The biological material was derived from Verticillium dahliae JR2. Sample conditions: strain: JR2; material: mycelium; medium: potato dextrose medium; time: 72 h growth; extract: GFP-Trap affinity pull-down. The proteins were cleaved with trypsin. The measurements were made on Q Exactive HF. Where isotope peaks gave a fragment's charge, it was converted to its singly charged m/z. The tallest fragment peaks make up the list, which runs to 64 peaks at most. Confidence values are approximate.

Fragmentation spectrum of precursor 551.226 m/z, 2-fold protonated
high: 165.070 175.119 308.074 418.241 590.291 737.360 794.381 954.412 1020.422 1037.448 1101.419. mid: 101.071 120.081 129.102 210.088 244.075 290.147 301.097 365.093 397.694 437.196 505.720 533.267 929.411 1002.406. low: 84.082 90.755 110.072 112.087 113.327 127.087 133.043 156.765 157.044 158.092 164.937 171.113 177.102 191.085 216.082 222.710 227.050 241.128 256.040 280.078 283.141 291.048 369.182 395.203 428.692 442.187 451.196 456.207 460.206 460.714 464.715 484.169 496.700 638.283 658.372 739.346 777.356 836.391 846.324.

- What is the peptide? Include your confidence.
  M[Oxidation]C[Carbamidomethyl]GFGDKDR, 99%

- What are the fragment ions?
  - 84.082: imm. K-17
- 112.087: imm. R-17
- 120.081: imm. F
- 133.043: imm. C(cam)
- 158.092: y1-17
- 175.119: y1
- 244.075: b2-64
- 280.078: a2
- 290.147: y2
- 301.097: b3-64
- 308.074: b2
- 365.093: b3
- 369.182: y6^2
- 397.694: y7^2
- 418.241: y3
- 533.267: y4
- 590.291: y5
- 737.360: y6
- 777.356: y7-17
- 794.381: y7
- 954.412: y8

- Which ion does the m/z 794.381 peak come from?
  mz=794.381; ion=y7; description=the last 7 residues (GFGDKDR), charge 1+

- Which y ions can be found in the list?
  y1, y2, y3, y4, y5, y6, y7 and y8.

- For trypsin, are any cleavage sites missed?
  1, on the C-terminal side of K7.